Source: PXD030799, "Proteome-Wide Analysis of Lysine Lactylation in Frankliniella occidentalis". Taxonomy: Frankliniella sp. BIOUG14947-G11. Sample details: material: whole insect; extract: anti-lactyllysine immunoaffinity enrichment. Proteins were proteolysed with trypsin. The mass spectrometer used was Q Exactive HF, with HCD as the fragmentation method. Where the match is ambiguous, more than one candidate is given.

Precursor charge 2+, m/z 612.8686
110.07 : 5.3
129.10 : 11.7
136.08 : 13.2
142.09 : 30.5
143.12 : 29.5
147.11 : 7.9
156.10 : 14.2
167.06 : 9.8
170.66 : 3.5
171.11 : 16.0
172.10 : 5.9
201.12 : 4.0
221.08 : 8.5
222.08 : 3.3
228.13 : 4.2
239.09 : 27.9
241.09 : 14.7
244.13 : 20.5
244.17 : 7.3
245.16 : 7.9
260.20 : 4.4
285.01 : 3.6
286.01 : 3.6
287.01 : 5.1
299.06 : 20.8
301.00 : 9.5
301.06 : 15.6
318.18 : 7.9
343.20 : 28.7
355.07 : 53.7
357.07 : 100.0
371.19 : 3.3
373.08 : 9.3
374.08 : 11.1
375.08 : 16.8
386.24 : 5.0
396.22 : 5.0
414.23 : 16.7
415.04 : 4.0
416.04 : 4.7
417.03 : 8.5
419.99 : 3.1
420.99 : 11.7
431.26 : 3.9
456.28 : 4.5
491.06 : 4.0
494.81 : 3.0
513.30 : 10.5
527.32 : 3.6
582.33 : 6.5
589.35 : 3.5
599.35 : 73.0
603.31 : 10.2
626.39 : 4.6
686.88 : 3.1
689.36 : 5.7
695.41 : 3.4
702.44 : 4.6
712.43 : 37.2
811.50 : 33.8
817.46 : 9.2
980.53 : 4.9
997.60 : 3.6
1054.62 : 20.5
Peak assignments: y6 at 599.35, y7 at 712.43, y8 at 811.50, a2 at 143.12, int VGK[+58.0055] at 343.20, y10 at 1054.62, b4 at 414.23, b2 at 171.11, y1-H2O at 129.10, b5 at 513.30, y1 at 147.11, y3 at 318.18, y6-NH3 at 582.33, b4-H2O at 396.22, a4 at 386.24, b6 at 626.39, int GK[+58.0055]VI at 456.28, b3 at 228.13, y4 at 431.26, y9 at 997.60, y7-NH3 at 695.41
Candidates:
1. AVGK[+58.0055]VIPALNGK (likely)